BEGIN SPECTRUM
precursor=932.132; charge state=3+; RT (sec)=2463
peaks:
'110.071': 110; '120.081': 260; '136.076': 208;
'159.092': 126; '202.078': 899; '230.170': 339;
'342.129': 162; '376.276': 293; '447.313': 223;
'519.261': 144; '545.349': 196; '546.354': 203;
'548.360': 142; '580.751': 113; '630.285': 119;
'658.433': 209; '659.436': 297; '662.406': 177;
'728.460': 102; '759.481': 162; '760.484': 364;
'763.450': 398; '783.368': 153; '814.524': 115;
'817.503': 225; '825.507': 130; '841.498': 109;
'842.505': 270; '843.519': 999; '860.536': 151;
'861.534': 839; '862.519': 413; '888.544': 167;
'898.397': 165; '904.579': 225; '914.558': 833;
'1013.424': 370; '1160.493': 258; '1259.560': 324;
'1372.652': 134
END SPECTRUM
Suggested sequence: (tmt)-SSDTYN(deam)DFVLM(ox)AENVVTNTAK(tmt)
Match confidence: confident
Other contenders: none
Theoretical neutral mass: 2793.3784 Da
Share of listed intensity explained: 36%
Bond coverage: 13 of 20
Residues whose order the peaks leave open: S1-D3, T4-Y5, M11-V15
Marked peaks: 120.081: immonium F, 136.076: immonium Y, 230.170: tag ion, 376.276: y1+, 447.313: y2+, 519.261: b3+, 548.360: y3+, 662.406: y4+, 763.450: y5+, 783.368: b5+, 862.519: y6+, 898.397: b6+, 1013.424: b7+, 1160.493: b8+, 1259.560: b9+, 1372.652: b10+

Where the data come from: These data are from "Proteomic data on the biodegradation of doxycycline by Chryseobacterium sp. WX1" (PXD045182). The sample under study is from Chryseobacterium sp. P567. Sample conditions: strain: WX1; material: cells; time: 24 h; medium: doxycycline degradation medium. enzyme=trypsin. The instrument in this experiment was Orbitrap Exploris 480; ions were fragmented by HCD.